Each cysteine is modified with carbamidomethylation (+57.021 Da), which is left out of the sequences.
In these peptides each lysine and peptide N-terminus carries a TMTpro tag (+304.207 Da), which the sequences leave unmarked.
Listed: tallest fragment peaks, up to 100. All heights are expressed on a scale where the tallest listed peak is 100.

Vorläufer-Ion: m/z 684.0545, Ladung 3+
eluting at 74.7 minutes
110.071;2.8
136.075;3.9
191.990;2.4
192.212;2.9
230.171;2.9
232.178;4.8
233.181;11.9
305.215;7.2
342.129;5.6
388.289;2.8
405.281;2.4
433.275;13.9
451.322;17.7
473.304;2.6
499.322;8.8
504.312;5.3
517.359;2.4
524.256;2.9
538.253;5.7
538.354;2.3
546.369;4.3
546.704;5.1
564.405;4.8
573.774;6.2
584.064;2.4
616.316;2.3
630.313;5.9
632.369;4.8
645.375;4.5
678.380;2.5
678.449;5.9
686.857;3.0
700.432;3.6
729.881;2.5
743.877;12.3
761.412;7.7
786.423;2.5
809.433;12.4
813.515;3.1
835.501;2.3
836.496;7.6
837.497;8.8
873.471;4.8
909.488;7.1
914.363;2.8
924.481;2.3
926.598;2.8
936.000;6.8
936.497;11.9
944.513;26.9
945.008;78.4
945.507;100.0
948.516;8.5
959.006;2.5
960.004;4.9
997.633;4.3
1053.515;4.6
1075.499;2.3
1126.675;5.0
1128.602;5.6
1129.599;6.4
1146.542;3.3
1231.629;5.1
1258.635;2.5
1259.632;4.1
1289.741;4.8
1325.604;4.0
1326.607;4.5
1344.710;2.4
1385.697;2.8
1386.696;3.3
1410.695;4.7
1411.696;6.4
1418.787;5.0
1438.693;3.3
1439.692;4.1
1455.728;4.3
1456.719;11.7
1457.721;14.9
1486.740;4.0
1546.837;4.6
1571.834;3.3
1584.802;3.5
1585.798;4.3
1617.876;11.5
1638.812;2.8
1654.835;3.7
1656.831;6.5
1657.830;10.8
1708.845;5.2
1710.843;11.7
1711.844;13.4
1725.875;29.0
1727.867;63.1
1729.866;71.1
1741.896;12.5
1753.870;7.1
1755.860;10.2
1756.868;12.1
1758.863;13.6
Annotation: -
Candidate: no confident match
Neutral mass: 2049.142 Da

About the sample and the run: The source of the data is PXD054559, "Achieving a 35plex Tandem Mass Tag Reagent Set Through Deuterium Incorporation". The sample analysed here came from Homo sapiens. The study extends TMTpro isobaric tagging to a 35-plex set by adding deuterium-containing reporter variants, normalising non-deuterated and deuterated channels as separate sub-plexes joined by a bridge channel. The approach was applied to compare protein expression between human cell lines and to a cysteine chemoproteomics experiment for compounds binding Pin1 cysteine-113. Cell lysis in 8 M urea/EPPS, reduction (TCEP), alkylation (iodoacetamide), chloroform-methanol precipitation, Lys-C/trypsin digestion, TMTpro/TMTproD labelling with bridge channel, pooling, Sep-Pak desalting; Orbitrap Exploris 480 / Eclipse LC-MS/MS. Digest: trypsin. The data were collected using HCD fragmentation.